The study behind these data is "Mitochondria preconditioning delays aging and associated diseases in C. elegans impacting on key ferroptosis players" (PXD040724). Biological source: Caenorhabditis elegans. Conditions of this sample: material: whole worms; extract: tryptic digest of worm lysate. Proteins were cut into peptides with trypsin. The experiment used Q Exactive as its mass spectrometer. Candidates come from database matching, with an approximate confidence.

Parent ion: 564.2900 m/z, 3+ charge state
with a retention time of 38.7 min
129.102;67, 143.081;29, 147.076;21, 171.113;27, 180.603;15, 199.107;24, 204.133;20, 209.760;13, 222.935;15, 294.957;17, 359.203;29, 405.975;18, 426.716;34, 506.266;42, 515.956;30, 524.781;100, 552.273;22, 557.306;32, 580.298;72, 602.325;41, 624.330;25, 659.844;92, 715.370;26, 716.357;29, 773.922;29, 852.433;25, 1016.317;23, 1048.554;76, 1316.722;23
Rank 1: SSPTAAQPVHIQDSPR
Est. probability: 90%
Elemental formula: C71H115N23O25
Precursor error: +2.8 ppm
Matched intensity: 61%
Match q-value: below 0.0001
Protein match: PDZ and LIM domain protein Zasp (alp-1, G5EFL5)
Residues: 290-305
Measured neutral mass: 1689.848 Da
Fragment assignments: 143.081 = internal AA, 147.076 = a2, 171.113 = internal PT-CO, 199.107 = internal PT, 359.203 = y3, 426.716 = y7²⁺, 506.266 = y14³⁺, 524.781 = y9²⁺, 580.298 = y10-NH3²⁺, 624.330 = y11²⁺, 659.844 = y12²⁺, 715.370 = y6, 852.433 = y7, 1048.554 = y9